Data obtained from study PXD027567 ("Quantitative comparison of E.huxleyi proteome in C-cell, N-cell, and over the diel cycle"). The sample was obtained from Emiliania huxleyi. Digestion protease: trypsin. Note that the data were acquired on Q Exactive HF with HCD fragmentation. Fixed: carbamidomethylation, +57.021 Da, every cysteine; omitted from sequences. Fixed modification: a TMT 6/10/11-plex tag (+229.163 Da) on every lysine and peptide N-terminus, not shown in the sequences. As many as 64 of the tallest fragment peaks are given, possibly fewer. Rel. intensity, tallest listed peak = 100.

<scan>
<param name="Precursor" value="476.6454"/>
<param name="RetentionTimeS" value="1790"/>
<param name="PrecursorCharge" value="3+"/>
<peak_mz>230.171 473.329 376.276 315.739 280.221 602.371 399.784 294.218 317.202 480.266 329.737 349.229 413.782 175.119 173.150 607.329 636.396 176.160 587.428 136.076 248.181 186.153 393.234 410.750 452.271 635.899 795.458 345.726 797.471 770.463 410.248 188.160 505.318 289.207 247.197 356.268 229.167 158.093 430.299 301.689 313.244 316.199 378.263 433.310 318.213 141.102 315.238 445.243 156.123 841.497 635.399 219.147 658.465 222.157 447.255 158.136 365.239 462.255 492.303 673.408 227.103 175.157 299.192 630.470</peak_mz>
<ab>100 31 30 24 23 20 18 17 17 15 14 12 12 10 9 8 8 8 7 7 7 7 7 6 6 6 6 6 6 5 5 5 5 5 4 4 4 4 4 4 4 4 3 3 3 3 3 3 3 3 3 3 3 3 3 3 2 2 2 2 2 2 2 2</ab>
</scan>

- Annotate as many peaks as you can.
  376.276 y1, 505.318 y2, 602.371 y3, 301.689 y3++, 673.408 y4, 770.463 y5, 841.497 y6, 587.428 b1, 294.218 b1++, 658.465 b2, 329.737 b2++, 378.263 b3++, 413.782 b4++, 630.470 a2, 230.171 tag ion

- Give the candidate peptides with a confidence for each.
  KAPAPEK, confident, 99%

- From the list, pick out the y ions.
  y1, y2, y3, y4, y5 and y6.

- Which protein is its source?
  Uncharacterized protein (EHUX00137_LOCUS47667, A0A7S3U331), residues 161 to 167; number of other genes with the same peptide: 1.